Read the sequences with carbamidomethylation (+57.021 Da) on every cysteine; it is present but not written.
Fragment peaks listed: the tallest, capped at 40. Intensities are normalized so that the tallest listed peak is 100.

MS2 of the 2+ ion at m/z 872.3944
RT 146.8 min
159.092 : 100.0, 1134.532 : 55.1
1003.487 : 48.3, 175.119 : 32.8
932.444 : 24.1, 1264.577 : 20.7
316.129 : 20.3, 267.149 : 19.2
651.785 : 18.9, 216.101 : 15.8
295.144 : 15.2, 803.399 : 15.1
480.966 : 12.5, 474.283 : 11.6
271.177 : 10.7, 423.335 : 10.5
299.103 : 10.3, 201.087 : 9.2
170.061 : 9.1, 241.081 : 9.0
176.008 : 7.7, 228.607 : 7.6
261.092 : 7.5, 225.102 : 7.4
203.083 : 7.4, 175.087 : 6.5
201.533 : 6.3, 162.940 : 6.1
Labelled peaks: {"175.119": "y1 +R", "474.283": "y3 +WI", "803.399": "y6 +EEA", "932.444": "y7 +E", "1003.487": "y8 +A", "1134.532": "y9 +M", "295.144": "b2 +FF", "271.177": "y2-17", "267.149": "a2", "201.087": "int AE", "203.083": "int MA", "261.092": "int EM", "316.129": "int WE", "159.092": "immonium W"}
Best match: FFWEMAEEEAWIR, 99%
Precursor mass error: -1.2 ppm
Matched intensity: 72%
Precursor neutral mass: 1742.774 Da

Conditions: Digest: trypsin. The instrument used was Q Exactive.